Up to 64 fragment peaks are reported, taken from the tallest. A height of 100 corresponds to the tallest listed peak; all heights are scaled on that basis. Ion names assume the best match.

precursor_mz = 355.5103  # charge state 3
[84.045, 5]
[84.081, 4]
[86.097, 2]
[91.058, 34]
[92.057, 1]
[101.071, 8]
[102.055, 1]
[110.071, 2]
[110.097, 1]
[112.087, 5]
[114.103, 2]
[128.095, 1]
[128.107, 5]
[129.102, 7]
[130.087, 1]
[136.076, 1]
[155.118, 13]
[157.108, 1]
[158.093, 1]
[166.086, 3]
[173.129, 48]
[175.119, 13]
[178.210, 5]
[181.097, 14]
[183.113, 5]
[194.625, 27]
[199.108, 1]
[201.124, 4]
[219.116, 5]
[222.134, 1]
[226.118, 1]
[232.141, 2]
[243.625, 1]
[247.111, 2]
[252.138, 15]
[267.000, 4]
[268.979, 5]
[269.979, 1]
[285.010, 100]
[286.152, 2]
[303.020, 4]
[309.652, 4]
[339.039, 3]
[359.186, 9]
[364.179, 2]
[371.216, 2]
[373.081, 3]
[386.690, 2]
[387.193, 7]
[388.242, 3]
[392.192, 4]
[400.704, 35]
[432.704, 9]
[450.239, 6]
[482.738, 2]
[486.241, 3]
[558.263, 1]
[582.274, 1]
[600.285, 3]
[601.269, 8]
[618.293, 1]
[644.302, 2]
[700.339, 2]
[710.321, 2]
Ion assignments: 173.129 a2, 400.704 y7-CH4SO 2+, 194.625 y3 2+, 252.138 y4 2+, 175.119 y1, 432.704 y7 2+, 359.186 y6 2+, 601.269 y5-NH3, 183.113 b2-H2O, 112.087 Imm-R-NH3, 309.652 y5 2+, 201.124 b2, 600.285 y5-H2O, 388.242 y3, 486.241 y4-NH3, 700.339 y6-NH3, 371.216 y3-NH3, 618.293 y5, 158.093 y1-NH3, 243.625 y4-NH3 2+, 157.108 y1-H2O
ID: TVM[Oxidation]VDDGRR, 99%
Elemental formula: C41H73N15O16S; Calculated monoisotopic mass: 1063.5080 Da; Bond coverage: 6 of 8; Residues whose order the peaks leave open: T1-V2, G7-R8

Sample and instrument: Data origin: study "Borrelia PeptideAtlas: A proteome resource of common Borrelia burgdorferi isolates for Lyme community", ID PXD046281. Derived from Borreliella burgdorferi. Sample conditions: run type: fraction series; strain: B31-5A4; extract: total proteome, high pH reversed-phase fractionation; fraction: fraction 7.